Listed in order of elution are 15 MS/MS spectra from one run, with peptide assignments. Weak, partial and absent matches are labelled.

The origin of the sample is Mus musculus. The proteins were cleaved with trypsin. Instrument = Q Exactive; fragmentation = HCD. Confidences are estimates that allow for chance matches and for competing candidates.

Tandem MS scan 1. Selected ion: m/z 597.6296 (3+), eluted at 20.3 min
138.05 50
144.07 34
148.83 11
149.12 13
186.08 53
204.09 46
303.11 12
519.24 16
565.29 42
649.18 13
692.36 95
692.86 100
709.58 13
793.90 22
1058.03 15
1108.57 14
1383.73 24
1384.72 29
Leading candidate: unassigned

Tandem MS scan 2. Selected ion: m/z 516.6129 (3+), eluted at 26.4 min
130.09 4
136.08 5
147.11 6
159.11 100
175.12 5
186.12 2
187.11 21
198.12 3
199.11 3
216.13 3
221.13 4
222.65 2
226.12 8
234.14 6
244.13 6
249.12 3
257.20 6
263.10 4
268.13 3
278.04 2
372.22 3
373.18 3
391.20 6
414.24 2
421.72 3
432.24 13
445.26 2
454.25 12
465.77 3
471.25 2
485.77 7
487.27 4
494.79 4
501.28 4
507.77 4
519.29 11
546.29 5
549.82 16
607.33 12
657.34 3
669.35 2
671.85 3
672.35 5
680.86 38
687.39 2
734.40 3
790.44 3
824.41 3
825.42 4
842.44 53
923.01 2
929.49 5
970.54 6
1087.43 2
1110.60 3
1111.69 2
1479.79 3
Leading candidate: SVFDKKPAQNPTSK at M+1
How sure: confident
Protein's organism: Mus musculus
Explained peaks:
159.11 → a2
842.44 → y8
680.86 → y12^2
187.11 → b2
549.82 → y10^2
432.24 → y4
607.33 → y11^2
454.25 → y12^3
519.29 → internal-FDKK
485.77 → y9^2
257.20 → internal-KK
234.14 → y2
244.13 → internal-DK
147.11 → y1
970.54 → y9
391.20 → internal-FDK
546.29 → y5
672.35 → y12-NH3^2
487.27 → y13^3
825.42 → y8-NH3
501.28 → b9^2
263.10 → internal-FD
130.09 → y1-NH3
216.13 → y2-H2O
671.85 → y12-H2O^2
421.72 → y8^2
657.34 → b12^2
372.22 → internal-DKK
199.11 → internal-PT
414.24 → y4-H2O
687.39 → b6-H2O

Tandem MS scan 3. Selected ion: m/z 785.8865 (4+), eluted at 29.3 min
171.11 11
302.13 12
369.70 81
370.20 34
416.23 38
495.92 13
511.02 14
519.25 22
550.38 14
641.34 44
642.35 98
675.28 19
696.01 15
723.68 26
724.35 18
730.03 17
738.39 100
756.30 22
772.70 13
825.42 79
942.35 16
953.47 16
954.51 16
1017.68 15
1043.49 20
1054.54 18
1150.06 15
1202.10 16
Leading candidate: KGSQGAIPPPDKAQHNDSEQTQSPPQPGSR at M+1
How sure: fairly confident
Protein's organism: Mus musculus
Explained peaks:
738.39 → y7
642.35 → b7
369.70 → y7^2
825.42 → y8
641.34 → y6
416.23 → y4
370.20 → b8^2
519.25 → y10-NH3^2
1043.49 → b20^2
1054.54 → y10
953.47 → y9
696.01 → b20^3

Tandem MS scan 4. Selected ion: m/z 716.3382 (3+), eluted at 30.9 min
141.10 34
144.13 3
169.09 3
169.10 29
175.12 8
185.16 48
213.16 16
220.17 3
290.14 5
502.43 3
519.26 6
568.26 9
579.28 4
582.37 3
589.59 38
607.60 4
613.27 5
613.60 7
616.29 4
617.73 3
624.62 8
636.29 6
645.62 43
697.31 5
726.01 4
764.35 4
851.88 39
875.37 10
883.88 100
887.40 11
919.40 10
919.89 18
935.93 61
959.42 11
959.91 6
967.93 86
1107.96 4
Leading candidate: VIPAPEM[+15.9949]RQESEQGPC[+47.9847]RR
How sure: doubtful
Next best: VIPAP[+15.9949]EMRQESEQGPC[+47.9847]RR, doubtful
Positional isomers that this scan does not fully resolve.
Explained peaks under the best match:
883.88 → y14^2
967.93 → y16^2
935.93 → y16-CH4SO^2
185.16 → a2
645.62 → y16^3
851.88 → y14-CH4SO^2
141.10 → internal-PA-CO
169.10 → internal-PA
213.16 → b2
959.42 → y16-NH3^2
887.40 → y15-CH4SO^2
919.40 → y15^2
175.12 → y1
613.60 → y15^3+i
636.29 → y5
290.14 → y4^2
697.31 → y11^2
613.27 → y15^3
764.35 → y6

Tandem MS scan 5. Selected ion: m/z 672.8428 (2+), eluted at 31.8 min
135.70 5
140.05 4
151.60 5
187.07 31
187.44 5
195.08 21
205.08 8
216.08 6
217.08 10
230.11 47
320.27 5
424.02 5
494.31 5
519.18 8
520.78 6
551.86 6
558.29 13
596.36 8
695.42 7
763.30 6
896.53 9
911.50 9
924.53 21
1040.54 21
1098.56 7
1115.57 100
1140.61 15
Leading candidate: TQPLRQTVSEEG
How sure: leaning
Explained peaks:
1115.57 → y10
230.11 → b2
187.07 → y2-H2O
924.53 → b8
1140.61 → b10
558.29 → y10^2
217.08 → internal-SE
896.53 → a8
205.08 → y2
596.36 → b5
695.42 → internal-PLRQTV
1098.56 → y10-NH3

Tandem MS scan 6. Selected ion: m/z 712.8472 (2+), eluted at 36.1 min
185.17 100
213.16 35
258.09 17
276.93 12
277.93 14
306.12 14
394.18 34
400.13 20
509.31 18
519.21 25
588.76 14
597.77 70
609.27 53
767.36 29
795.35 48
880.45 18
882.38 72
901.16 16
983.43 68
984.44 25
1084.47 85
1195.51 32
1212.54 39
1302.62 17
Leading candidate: IVQTTSWSQC[+57.0215]SK
How sure: confident
Protein's organism: Mus musculus
Explained peaks:
185.17 → a2
1084.47 → y9
882.38 → y7
597.77 → y10-H2O^2
983.43 → y8
609.27 → y5
795.35 → y6
1212.54 → y10
213.16 → b2
394.18 → y3
1195.51 → y10-NH3

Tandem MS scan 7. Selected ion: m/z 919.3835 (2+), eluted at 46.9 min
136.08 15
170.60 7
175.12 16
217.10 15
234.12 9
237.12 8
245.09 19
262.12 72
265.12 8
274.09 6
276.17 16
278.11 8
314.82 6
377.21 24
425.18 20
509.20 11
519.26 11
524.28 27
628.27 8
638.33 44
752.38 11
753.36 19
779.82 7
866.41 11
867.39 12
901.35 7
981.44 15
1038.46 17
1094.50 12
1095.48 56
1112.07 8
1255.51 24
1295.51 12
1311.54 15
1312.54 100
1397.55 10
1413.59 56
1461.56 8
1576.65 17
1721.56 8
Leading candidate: FNYTGC[+57.0215]GGNNN[+0.9840]NFTTR
How sure: leaning
Next best: FNYTGC[+57.0215]GGN[+0.9840]NNNFTTR, doubtful; FNYTGC[+57.0215]GGNN[+0.9840]NNFTTR, doubtful
Positional isomers that this scan does not fully resolve.
Protein's organism: Mus musculus
Explained peaks under the best match:
1312.54 → y12
262.12 → b2
1095.48 → y10
1413.59 → y13
638.33 → y5
524.28 → y4
377.21 → y3
1255.51 → y11
425.18 → b3
245.09 → b2-NH3
753.36 → y6
1038.46 → y9
1576.65 → y14
276.17 → y2
175.12 → y1
136.08 → Imm-Y
981.44 → y8
1295.51 → y12-NH3
867.39 → y7
509.20 → b4-NH3
234.12 → a2
1461.56 → b13
628.27 → y11^2
237.12 → internal-YT-CO
278.11 → internal-NY
265.12 → internal-YT
779.82 → y14-H2O^2

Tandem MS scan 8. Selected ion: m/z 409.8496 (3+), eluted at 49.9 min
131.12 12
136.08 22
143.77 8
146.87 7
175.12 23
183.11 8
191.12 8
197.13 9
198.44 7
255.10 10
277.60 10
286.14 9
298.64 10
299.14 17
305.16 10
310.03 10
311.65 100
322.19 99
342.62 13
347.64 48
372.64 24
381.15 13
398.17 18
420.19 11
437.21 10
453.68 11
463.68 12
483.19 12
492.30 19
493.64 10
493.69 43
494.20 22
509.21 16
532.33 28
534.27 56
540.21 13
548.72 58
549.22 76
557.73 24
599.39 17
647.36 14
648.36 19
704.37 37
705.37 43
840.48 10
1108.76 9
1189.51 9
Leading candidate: IQIEGDPDFR, carrying a calcium ion in place of two protons (+37.947 Da) at an undetermined site
How sure: fairly confident
Protein's organism: Mus musculus
Explained peaks:
322.19 → y2
549.22 → y9-NH3^2
548.72 → y9-H2O^2
534.27 → y4
493.69 → y8^2
372.64 → y6^2
557.73 → y9^2
175.12 → y1
420.19 → y3-NH3
437.21 → y3
305.16 → y2-NH3

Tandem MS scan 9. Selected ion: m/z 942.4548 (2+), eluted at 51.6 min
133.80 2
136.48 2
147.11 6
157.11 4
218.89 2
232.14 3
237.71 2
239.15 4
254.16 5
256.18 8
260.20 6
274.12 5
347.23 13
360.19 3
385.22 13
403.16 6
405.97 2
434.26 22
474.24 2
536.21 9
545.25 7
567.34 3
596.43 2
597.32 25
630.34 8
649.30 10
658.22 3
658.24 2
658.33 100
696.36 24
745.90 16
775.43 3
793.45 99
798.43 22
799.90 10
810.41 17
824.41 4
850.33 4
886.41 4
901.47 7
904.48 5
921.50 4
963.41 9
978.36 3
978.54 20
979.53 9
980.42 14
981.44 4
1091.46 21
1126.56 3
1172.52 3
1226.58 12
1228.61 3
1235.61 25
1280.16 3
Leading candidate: IC[+57.0215]EVRPC[+47.9847]GQPVYSSLK
How sure: fairly confident
Protein's organism: Mus musculus
Explained peaks:
658.33 → b5
793.45 → y7
597.32 → y5
434.26 → y4
1091.46 → b9
978.54 → y9
385.22 → internal-EVR
347.23 → y3
1226.58 → y11
963.41 → b8
256.18 → internal-VR
630.34 → a5
545.25 → internal-C[+57.0215]EVR
403.16 → b3
147.11 → y1
260.20 → y2
904.48 → y8-NH3
274.12 → b2
254.16 → internal-RP
921.50 → y8
775.43 → y7-H2O
360.19 → internal-PVY

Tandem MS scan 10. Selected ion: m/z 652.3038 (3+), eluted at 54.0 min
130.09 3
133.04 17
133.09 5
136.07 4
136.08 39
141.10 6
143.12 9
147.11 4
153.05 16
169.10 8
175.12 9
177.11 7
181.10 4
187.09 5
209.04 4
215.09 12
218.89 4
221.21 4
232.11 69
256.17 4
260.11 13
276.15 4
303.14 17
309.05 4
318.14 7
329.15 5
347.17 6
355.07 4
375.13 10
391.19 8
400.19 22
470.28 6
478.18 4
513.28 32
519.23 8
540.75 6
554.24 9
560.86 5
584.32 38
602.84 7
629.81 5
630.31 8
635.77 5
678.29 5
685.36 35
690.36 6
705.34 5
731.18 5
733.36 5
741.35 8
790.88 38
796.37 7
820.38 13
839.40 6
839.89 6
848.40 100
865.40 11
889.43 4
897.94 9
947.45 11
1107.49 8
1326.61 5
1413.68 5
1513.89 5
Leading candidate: C[+57.0215]VDVRPGYC[+57.0215]YTALAN[-17.0265]GR
How sure: leaning
Explained peaks:
848.40 → y15^2
232.11 → a2
136.08 → Imm-Y
790.88 → y14^2
584.32 → y6
685.36 → y7
513.28 → y5
400.19 → y4
133.04 → a1
260.11 → b2
947.45 → b8
375.13 → b3
175.12 → y1
554.24 → b9^2
897.94 → y16^2
741.35 → y13^2
630.31 → b5
1107.49 → b9
318.14 → internal-PGY
839.89 → y15-NH3^2
839.40 → y15-H2O^2
329.15 → y3
635.77 → b10^2
889.43 → y16-NH3^2
478.18 → internal-PGYC[+57.0215]

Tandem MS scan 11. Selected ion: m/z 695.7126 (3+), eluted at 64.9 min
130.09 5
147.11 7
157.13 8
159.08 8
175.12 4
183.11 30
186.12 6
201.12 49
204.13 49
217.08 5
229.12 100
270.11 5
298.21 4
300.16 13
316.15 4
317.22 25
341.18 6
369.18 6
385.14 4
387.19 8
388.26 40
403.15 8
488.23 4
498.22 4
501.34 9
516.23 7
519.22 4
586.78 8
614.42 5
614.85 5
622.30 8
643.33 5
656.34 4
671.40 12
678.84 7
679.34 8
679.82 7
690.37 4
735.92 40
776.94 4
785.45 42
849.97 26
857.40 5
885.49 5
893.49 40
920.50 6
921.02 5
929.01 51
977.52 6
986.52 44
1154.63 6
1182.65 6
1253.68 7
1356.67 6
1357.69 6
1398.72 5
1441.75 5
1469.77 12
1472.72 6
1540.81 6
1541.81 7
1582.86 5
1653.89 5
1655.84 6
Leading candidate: LDASEVELTRNNELIAIGK
How sure: confident
Protein's organism: Mus musculus
Explained peaks:
229.12 → b2
929.01 → y17^2
204.13 → y2
201.12 → a2
986.52 → y18^2
785.45 → y14^2
893.49 → y16^2
735.92 → y13^2
388.26 → y4
849.97 → y15^2
317.22 → y3
300.16 → b3
671.40 → y12^2
501.34 → y5
387.19 → b4
403.15 → internal-DASE
159.08 → internal-AS
147.11 → y1
516.23 → b5
977.52 → y18-H2O^2
369.18 → b4-H2O
186.12 → y2-H2O
920.50 → y17-NH3^2
614.85 → y11^2
614.42 → y6
130.09 → y1-NH3
217.08 → internal-SE
498.22 → b5-H2O
776.94 → y14-NH3^2
316.15 → internal-SEV
488.23 → a5
298.21 → internal-LIA

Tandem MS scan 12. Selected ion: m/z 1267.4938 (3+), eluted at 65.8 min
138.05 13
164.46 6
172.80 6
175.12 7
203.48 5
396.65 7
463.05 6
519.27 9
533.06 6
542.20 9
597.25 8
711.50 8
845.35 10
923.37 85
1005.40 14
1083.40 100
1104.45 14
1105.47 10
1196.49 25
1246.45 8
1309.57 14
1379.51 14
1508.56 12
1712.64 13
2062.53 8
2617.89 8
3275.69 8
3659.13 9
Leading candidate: GRC[+57.0215]VENEC[+57.0215]VC[+57.0215]DEGFTGEDC[+57.0215]SELIC[+57.0215]PNDC[+57.0215]FDR at M+1
How sure: fairly confident
Protein's organism: Mus musculus
Explained peaks:
1083.40 → y8
923.37 → y7
1196.49 → y9
1104.45 → b9
1379.51 → b11
1309.57 → y10
1005.40 → b8
1712.64 → b14
1508.56 → b12
845.35 → b7
542.20 → y8^2
597.25 → y4
175.12 → y1

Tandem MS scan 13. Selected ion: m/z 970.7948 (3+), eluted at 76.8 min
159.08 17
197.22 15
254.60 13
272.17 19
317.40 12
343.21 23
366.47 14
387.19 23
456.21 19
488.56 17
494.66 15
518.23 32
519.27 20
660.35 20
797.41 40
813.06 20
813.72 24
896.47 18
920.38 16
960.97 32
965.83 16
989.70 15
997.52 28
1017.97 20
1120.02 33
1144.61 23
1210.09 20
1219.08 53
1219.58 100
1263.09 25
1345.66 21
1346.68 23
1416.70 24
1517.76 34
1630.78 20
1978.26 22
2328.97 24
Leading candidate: TGLDSPTGFDSSDITANSFTVHW[+31.9898]VAPR
How sure: fairly confident
Protein's organism: Mus musculus
Explained peaks:
1219.58 → y22^2+i
1219.08 → y22^2
797.41 → y6
1517.76 → y13
1120.02 → y20^2
518.23 → internal-PTGFD
997.52 → y8
1416.70 → y12
387.19 → b4
343.21 → y3
1346.68 → y11+i
1345.66 → y11
660.35 → y5
1017.97 → y18^2
456.21 → b5-H2O
272.17 → y2
896.47 → y7
159.08 → b2

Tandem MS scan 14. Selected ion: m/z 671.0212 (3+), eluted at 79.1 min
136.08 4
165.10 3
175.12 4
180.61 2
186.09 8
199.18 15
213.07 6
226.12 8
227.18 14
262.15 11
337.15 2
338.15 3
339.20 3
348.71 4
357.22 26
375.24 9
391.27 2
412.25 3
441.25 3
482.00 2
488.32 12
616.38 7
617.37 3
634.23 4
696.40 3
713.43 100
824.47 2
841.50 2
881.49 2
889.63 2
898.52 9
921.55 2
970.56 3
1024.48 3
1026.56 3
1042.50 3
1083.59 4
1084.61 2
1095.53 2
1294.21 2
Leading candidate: ATFREHHQSKTAELLSR
How sure: fairly confident
Explained peaks:
357.22 → y3-H2O
488.32 → y4
262.15 → y2
375.24 → y3
175.12 → y1

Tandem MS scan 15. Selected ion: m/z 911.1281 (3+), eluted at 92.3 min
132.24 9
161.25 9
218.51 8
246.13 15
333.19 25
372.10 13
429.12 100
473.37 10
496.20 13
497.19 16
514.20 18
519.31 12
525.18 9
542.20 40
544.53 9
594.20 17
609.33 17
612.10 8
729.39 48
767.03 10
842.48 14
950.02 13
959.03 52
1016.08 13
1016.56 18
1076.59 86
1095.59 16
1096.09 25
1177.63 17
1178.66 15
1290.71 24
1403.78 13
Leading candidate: C[+57.0215]N[-17.0265]NGIC[+57.0215]IPVTESILTPHIPALDGTR
How sure: doubtful
Next best: C[+57.0215]NN[-17.0265]GIC[+57.0215]IPVTESILTPHIPALDGTR, doubtful
Positional isomers that this scan does not fully resolve.
Explained peaks under the best match:
429.12 → b4
1076.59 → y10
959.03 → y18^2
729.39 → y7
542.20 → b5
1096.09 → y20^2+i
333.19 → y3
1290.71 → y12
514.20 → a5
1177.63 → y11
1095.59 → y20^2
842.48 → y8
1403.78 → y13
372.10 → b3
950.02 → y18-H2O^2
525.18 → b5-NH3